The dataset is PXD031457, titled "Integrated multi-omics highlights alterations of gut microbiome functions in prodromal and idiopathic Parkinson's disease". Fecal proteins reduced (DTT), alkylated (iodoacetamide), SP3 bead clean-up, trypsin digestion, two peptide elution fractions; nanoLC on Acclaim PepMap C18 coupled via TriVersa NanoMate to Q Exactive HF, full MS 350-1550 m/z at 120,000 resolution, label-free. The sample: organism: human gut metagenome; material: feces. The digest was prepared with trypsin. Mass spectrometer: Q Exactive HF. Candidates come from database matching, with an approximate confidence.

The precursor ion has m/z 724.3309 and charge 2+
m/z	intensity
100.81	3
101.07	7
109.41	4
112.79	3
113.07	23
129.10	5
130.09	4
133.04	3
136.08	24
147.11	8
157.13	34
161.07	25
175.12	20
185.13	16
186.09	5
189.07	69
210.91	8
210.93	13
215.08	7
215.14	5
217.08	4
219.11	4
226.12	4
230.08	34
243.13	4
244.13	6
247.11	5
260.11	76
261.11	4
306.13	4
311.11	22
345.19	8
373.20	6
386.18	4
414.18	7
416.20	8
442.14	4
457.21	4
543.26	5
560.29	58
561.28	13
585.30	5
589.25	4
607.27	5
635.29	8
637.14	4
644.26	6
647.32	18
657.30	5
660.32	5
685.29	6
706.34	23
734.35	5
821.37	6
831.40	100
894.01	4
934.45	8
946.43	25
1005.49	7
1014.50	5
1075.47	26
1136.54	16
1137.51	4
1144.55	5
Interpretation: GMAIEDPSSPC[Carbamidomethyl]GVK
Reliability: very strong
Mods: carbamidomethylation on C11
Error: -0.7 ppm
Explained intensity: 58%
Bonds covered: 9 of 13
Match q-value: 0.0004
Order taken from the database: G1-M2, P10-V13
Labelled peaks: y(8) at 831.40 | b(3) at 260.11 | b(2) at 189.07 | y(5) at 560.29 | int. AI-28 at 157.13 | y(10) at 1075.47 | y(9) at 946.43 | a(2) at 161.07 | y(6) at 647.32 | int. AI at 185.13 | y(1) at 147.11 | y(8)(2+) at 416.20 | int. PC[Carbamidomethyl]GV at 414.18 | y(7) at 734.35 | y(5)-17 at 543.26 | int. IE-28 at 215.14 | y(1)-18 at 129.10 | y(1)-17 at 130.09 | int. IE at 243.13 | Imm-C(cam) at 133.04